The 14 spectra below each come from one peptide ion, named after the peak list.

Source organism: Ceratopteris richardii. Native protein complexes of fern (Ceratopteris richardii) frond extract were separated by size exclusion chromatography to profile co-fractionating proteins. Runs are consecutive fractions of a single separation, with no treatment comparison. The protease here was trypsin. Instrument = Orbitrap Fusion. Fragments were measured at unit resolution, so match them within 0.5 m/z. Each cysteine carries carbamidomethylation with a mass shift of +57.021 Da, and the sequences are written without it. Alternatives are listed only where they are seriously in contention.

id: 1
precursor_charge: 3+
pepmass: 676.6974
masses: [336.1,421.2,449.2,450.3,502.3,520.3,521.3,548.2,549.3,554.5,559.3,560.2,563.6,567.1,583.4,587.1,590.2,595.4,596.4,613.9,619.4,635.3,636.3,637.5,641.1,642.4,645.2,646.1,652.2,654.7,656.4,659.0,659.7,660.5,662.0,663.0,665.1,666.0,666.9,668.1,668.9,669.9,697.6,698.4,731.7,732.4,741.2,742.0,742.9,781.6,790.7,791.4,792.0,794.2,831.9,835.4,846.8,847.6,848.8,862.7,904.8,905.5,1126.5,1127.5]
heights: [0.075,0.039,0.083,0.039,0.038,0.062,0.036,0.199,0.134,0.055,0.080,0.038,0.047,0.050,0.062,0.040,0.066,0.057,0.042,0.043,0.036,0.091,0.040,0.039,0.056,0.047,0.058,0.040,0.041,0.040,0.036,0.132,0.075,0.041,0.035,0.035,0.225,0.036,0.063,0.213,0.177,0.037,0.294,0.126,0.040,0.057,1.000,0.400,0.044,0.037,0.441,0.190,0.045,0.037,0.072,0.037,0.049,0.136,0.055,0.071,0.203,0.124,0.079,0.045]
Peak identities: 336.1 is b3, 449.2 is b4, 548.2 is b5, 635.3 is b6, 636.3 is b6 13C, 697.6 is y13²⁺, 741.2 is y14²⁺, 790.7 is y15²⁺, 904.8 is y17²⁺
Proposed sequence: GYDLVSGGTENHLVLVNLK (90%)
Explained intensity: 38%

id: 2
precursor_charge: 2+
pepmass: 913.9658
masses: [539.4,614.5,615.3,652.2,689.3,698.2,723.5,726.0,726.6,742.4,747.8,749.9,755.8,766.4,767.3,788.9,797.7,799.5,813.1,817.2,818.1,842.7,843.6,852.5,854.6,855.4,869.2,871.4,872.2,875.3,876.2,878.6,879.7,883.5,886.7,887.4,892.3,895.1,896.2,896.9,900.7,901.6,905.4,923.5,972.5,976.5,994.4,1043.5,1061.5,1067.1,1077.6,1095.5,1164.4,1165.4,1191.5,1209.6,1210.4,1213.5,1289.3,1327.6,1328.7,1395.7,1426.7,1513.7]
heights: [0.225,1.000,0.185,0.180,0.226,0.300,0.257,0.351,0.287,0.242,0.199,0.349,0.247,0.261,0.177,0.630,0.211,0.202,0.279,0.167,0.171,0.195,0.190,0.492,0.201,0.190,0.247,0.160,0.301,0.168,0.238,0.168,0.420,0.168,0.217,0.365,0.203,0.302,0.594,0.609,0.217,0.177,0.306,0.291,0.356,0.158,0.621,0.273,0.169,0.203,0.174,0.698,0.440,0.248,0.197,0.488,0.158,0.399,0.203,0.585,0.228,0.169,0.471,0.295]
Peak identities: 614.5 is y5, 615.3 is y5 13C, 742.4 is y6, 749.9 is y14²⁺, 766.4 is b8-H2O, 871.4 is y7, 905.4 is parent-H2O²⁺, 972.5 is y8, 1043.5 is y9, 1213.5 is b12, 1327.6 is y12, 1328.7 is y12 13C, 1426.7 is y13
Proposed sequence: EAEAVGNLATEQPQLTR (99%)
Explained intensity: 25%

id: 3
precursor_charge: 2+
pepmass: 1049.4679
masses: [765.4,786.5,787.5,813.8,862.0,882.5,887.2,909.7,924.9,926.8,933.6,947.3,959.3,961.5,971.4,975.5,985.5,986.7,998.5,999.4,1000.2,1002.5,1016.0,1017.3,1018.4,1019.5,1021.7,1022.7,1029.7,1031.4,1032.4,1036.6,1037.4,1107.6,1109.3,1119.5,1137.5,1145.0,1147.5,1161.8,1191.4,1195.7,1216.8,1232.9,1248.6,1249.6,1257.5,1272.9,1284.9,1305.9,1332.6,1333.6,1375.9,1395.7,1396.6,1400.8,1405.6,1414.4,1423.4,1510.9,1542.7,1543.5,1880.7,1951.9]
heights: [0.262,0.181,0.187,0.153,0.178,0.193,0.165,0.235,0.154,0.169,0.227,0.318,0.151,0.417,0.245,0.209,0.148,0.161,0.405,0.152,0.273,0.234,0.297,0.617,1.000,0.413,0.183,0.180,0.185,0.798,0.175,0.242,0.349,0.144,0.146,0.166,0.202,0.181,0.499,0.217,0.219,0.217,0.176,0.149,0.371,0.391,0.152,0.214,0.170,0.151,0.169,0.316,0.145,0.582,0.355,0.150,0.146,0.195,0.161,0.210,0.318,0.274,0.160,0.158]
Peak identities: 765.4 is y7, 947.3 is y17²⁺, 961.5 is y9, 1018.4 is y10, 1019.5 is y10 13C, 1119.5 is b10-H2O, 1137.5 is b10, 1147.5 is y11, 1248.6 is y12, 1333.6 is b12, 1395.7 is y13, 1396.6 is y13 13C, 1542.7 is y14, 1543.5 is y14 13C, 1880.7 is b17, 1951.9 is b18
Proposed sequence: GM(ox)FGFFFTEGPVNNFGDAK (99%)
Explained intensity: 36%

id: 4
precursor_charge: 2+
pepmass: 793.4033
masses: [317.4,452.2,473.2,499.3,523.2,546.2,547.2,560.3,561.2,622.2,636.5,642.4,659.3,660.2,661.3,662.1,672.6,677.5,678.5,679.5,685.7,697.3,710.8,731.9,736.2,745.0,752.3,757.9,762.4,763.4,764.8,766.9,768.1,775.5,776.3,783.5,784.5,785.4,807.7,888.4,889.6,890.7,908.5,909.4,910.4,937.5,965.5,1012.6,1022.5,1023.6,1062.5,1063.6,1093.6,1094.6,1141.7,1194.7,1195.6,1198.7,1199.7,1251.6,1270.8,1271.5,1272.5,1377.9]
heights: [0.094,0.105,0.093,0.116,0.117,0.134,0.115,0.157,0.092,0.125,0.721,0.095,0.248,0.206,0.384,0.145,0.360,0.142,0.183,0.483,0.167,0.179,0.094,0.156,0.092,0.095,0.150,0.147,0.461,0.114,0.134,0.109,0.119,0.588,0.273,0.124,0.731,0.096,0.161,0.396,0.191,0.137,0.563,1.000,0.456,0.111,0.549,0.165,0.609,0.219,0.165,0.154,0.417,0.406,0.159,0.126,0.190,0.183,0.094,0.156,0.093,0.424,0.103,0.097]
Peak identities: 473.2 is y5, 546.2 is b6-H2O, 560.3 is y6, 659.3 is b7-H2O, 661.3 is y7, 662.1 is y7 13C, 762.4 is y8, 763.4 is y8 13C, 784.5 is parent-H2O²⁺, 909.4 is y9, 910.4 is y9 13C, 1022.5 is y10, 1023.6 is y10 13C, 1093.6 is y11, 1194.7 is y12, 1251.6 is y13 or b13-H2O
Proposed sequence: YGNGTAIFTTSGVAAR (99%)
Explained intensity: 36%

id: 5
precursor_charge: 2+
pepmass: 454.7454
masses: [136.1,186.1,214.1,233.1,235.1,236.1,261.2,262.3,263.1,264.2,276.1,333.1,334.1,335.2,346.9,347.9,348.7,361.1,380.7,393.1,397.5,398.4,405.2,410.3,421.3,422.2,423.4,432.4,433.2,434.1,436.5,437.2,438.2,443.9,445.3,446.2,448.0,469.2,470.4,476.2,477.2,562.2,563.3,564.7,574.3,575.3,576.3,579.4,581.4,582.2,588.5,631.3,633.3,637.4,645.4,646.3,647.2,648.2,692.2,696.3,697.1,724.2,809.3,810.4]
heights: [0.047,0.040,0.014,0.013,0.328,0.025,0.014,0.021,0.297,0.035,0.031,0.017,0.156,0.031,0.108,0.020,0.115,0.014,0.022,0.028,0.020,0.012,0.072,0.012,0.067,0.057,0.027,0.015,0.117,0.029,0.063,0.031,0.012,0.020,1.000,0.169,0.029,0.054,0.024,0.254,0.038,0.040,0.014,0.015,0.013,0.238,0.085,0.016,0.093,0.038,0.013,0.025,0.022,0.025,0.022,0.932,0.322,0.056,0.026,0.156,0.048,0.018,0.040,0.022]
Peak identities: 136.1 is Imm-Y, 235.1 is a2, 263.1 is b2, 276.1 is y2, 334.1 is b3, 433.2 is b4, 434.1 is b4 13C, 445.3 is parent-H2O²⁺, 476.2 is y4, 477.2 is y4 13C, 562.2 is b5, 563.3 is b5 13C, 575.3 is y5, 576.3 is y5 13C, 633.3 is b6, 646.3 is y6, 647.2 is y6 13C, 809.3 is y7, 810.4 is y7 13C
Proposed sequence: VYAVEATR (99%)
Explained intensity: 69%

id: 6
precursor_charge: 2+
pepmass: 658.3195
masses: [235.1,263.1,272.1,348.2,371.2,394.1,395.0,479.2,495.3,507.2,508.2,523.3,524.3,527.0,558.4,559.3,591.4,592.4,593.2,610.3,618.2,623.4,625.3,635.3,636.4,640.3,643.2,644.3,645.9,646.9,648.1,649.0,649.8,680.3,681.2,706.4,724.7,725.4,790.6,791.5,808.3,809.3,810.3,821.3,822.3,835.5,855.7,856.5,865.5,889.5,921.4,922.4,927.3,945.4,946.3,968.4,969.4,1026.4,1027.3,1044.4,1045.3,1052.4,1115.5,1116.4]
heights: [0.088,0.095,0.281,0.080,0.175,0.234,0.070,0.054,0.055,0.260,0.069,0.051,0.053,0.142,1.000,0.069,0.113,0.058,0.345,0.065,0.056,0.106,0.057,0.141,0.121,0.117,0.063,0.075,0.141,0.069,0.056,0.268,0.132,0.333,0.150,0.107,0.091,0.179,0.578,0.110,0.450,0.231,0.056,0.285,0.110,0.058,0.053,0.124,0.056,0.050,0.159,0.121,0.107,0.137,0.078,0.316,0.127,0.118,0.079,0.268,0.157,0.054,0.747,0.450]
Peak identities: 272.1 is y2, 348.2 is b3, 371.2 is y3, 495.3 is b4, 558.4 is y9²⁺, 591.4 is y5, 592.4 is y5 13C, 610.3 is b5, 706.4 is y6, 821.3 is y7, 822.3 is y7 13C, 927.3 is b8-H2O, 945.4 is b8, 946.3 is b8 13C, 968.4 is y8, 969.4 is y8 13C, 1026.4 is b9-H2O, 1027.3 is b9-H2O 13C, 1044.4 is b9, 1045.3 is b9 13C, 1115.5 is y9, 1116.4 is y9 13C
Proposed sequence: TVFFDDGYVPR (99%)
Explained intensity: 46%

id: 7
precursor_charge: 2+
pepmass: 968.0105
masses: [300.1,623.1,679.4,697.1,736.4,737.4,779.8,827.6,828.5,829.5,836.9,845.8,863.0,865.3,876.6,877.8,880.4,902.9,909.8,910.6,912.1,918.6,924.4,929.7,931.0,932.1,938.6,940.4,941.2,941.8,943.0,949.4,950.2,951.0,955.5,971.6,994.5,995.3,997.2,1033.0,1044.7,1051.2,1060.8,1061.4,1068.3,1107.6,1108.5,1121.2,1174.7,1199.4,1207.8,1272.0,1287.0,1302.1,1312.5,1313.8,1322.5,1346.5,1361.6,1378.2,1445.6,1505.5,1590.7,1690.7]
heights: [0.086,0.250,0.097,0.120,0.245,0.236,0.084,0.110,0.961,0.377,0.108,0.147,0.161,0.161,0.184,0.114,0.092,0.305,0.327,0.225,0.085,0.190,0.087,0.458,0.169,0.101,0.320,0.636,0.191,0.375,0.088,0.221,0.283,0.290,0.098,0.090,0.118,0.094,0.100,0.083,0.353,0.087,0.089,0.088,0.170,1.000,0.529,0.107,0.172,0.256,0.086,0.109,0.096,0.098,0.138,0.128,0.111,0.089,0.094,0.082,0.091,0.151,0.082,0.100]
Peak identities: 623.1 is b5, 736.4 is b6, 828.5 is y8, 829.5 is y8 13C, 865.3 is b7, 941.8 is y9, 994.5 is b8, 1107.6 is b9, 1108.5 is b9 13C, 1199.4 is y11, 1312.5 is y12, 1690.7 is b15
Proposed sequence: FYNVVIEELPSNVADLI (90%)
Explained intensity: 35%

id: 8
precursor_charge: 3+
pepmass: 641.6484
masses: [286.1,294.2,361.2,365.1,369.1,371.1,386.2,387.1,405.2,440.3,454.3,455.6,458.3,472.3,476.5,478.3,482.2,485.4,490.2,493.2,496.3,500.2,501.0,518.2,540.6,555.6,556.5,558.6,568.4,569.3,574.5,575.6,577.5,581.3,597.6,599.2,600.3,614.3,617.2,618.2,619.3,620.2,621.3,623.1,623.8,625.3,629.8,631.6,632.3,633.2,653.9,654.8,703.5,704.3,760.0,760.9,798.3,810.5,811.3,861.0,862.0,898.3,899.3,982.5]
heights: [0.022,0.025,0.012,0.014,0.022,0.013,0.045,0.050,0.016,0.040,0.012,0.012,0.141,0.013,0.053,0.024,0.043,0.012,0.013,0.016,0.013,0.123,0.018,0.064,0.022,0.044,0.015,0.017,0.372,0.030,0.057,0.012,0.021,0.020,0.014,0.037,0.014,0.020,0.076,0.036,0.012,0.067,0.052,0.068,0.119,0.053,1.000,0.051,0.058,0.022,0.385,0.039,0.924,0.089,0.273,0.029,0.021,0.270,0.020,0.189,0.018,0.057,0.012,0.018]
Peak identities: 387.1 is b4-H2O, 500.2 is b5-H2O, 501.0 is b5-H2O 13C, 518.2 is b5, 599.2 is b6-H2O, 600.3 is b6-H2O 13C, 617.2 is b6, 618.2 is b6 13C, 625.3 is y11²⁺, 653.9 is y12²⁺, 703.5 is y13²⁺, 760.0 is y14²⁺, 810.5 is y15²⁺, 861.0 is y16²⁺
Proposed sequence: DSTTIVGDGTTQEEVSKR (90%)
Explained intensity: 46%

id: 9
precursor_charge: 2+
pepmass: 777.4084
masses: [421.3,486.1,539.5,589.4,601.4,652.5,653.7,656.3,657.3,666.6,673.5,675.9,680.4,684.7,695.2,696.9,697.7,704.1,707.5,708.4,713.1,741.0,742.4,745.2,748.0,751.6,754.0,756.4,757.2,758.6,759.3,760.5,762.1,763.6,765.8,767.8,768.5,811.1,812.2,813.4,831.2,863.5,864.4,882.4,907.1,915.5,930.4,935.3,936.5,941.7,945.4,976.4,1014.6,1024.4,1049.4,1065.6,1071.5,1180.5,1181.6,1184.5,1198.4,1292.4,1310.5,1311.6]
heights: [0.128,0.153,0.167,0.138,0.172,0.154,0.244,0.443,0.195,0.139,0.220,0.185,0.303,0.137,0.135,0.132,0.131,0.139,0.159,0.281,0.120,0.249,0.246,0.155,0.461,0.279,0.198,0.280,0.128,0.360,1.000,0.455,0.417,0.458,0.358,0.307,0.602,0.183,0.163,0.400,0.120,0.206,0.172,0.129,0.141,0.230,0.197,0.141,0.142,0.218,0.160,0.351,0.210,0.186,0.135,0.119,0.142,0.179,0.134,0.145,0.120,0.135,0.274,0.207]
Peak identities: 486.1 is y4-H2O, 601.4 is y5, 656.3 is y11²⁺, 748.0 is y6, 768.5 is parent-H2O²⁺, 935.3 is b8-H2O, 976.4 is y8, 1180.5 is y10, 1181.6 is y10 13C, 1292.4 is b11-H2O, 1310.5 is b11
Proposed sequence: EIMGFLDFPFLPK (99%)
Explained intensity: 21%

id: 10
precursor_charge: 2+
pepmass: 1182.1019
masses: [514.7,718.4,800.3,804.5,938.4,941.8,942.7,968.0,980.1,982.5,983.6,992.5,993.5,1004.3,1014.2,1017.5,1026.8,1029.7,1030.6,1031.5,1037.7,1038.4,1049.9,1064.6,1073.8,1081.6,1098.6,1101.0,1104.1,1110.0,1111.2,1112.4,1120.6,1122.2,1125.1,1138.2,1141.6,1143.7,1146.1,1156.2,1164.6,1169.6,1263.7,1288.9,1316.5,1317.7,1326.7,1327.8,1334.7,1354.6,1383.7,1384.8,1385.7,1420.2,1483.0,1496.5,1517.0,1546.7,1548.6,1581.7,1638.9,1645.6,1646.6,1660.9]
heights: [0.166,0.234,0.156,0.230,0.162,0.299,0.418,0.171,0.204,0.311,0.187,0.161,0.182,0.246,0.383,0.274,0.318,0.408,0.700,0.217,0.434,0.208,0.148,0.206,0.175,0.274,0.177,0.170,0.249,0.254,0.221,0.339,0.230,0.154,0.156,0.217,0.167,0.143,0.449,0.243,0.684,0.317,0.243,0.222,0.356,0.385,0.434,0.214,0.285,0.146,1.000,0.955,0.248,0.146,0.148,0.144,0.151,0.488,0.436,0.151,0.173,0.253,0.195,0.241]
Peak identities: 718.4 is b7, 1029.7 is y9, 1104.1 is y20²⁺, 1326.7 is y12, 1327.8 is y12 13C, 1334.7 is b13, 1383.7 is y13, 1384.8 is y13 13C, 1546.7 is y14
Proposed sequence: VGIFDADVYGPSLPTMVSPELR (90%)
Explained intensity: 24%

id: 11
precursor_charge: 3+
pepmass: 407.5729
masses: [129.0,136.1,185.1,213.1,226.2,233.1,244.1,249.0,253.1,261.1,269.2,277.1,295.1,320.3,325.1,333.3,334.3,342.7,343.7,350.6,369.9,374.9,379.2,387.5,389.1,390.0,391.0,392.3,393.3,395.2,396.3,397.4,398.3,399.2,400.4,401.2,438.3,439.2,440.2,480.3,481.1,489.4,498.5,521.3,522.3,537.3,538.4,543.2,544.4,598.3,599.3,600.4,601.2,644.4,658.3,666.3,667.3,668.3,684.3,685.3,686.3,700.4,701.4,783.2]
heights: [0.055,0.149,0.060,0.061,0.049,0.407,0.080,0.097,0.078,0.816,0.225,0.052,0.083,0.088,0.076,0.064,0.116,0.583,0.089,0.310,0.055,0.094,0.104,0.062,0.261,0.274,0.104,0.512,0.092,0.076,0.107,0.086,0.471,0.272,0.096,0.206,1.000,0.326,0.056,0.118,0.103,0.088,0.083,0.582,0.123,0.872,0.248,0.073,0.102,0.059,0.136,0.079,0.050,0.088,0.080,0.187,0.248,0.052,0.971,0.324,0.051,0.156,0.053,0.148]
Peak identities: 129.0 is y1-H2O, 136.1 is Imm-Y, 244.1 is y2, 261.1 is y4²⁺, 269.2 is b5²⁺, 325.1 is b3, 342.7 is y5²⁺, 350.6 is b6²⁺, 392.3 is y6²⁺, 438.3 is b4, 439.2 is b4 13C, 480.3 is b8-H2O²⁺, 489.4 is b8²⁺, 498.5 is y8²⁺, 521.3 is y4, 522.3 is y4 13C, 537.3 is b5, 538.4 is b5 13C, 684.3 is y5, 685.3 is y5 13C, 700.4 is b6, 701.4 is b6 13C, 783.2 is y6
Proposed sequence: KPVIVYNYPK (99%)
Explained intensity: 61%

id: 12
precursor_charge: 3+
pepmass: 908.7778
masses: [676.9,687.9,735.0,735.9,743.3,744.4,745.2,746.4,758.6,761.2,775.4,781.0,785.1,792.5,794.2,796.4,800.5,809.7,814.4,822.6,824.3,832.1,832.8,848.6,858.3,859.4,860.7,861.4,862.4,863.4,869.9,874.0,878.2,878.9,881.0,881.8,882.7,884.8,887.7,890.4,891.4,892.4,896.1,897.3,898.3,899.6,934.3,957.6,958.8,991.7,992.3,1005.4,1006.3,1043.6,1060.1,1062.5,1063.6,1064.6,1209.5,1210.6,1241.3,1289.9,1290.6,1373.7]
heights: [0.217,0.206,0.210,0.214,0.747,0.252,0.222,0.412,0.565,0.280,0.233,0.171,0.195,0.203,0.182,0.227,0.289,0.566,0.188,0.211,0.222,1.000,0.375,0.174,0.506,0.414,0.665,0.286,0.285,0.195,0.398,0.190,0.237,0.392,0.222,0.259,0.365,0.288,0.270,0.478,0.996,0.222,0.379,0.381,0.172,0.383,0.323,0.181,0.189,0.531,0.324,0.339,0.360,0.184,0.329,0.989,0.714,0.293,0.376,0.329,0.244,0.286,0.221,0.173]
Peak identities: 676.9 is b13²⁺, 743.3 is y7, 744.4 is y7 13C, 758.6 is b14²⁺, 832.1 is b15²⁺, 858.3 is y8 or y15²⁺, 860.7 is b16²⁺, 991.7 is b18²⁺, 1005.4 is y9, 1062.5 is y10, 1063.6 is y10 13C, 1209.5 is y11, 1210.6 is y11 13C
Proposed sequence: IRPAVQDDGGDVEYFGFDPETGIVK (90%)
Explained intensity: 33%

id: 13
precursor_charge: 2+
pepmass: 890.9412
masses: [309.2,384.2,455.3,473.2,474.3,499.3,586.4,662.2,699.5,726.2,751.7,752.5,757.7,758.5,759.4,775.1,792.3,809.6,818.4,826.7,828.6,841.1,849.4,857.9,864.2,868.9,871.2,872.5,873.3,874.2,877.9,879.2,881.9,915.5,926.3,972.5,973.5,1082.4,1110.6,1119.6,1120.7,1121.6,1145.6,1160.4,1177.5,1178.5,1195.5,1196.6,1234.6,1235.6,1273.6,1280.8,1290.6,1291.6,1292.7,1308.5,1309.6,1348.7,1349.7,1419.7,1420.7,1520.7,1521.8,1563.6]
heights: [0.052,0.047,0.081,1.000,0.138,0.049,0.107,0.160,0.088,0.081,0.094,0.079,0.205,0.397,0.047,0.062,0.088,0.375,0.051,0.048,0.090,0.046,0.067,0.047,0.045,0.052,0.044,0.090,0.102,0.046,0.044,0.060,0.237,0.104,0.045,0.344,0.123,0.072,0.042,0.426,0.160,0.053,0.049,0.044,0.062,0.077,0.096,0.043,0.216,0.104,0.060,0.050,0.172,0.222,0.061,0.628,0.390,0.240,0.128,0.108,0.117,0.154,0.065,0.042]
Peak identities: 455.3 is y5-H2O, 473.2 is y5, 474.3 is y5 13C, 586.4 is y6, 662.2 is b6, 699.5 is y7, 792.3 is b7-NH3, 809.6 is y16²⁺, 828.6 is y8, 849.4 is b8-NH3, 881.9 is parent-H2O²⁺, 915.5 is y9, 972.5 is y10, 973.5 is y10 13C, 1082.4 is b10, 1119.6 is y11, 1120.7 is y11 13C, 1177.5 is b11-H2O, 1178.5 is b11-NH3, 1195.5 is b11, 1196.6 is b11 13C, 1234.6 is y12, 1235.6 is y12 13C, 1290.6 is b12-H2O, 1291.6 is b12-NH3, 1292.7 is b12-NH3 13C, 1308.5 is b12, 1309.6 is b12 13C, 1348.7 is y13, 1349.7 is y13 13C, 1419.7 is y14, 1420.7 is y14 13C, 1520.7 is y15, 1521.8 is y15 13C, 1563.6 is b15
Proposed sequence: YPTANDFGSEIIPASAK (99%)
Explained intensity: 76%

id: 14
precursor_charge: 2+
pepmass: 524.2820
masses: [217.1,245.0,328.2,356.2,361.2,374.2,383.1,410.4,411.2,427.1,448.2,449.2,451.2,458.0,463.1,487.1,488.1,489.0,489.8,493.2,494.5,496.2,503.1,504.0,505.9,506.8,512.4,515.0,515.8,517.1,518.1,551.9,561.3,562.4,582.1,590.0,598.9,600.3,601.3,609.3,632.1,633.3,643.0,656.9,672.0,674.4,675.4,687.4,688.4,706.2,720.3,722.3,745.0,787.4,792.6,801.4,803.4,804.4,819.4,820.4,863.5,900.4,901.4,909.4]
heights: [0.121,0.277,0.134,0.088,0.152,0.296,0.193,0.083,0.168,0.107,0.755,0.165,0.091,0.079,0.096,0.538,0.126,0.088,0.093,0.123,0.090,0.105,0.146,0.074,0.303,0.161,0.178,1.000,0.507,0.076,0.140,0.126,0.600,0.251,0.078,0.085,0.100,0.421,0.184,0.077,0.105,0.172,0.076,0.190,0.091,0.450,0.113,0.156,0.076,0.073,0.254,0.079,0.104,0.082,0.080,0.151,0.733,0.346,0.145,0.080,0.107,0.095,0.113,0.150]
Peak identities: 217.1 is a2, 245.0 is b2, 361.2 is y3, 374.2 is b3, 448.2 is y4, 449.2 is y4 13C, 487.1 is b4, 488.1 is b4 13C, 515.0 is parent-H2O²⁺, 561.3 is y5, 562.4 is y5 13C, 582.1 is b5-H2O, 600.3 is b5, 601.3 is b5 13C, 674.4 is y6, 675.4 is y6 13C, 687.4 is b6, 688.4 is b6 13C, 803.4 is y7, 804.4 is y7 13C, 901.4 is b8
Proposed sequence: DEELISTIK (99%)
Explained intensity: 56%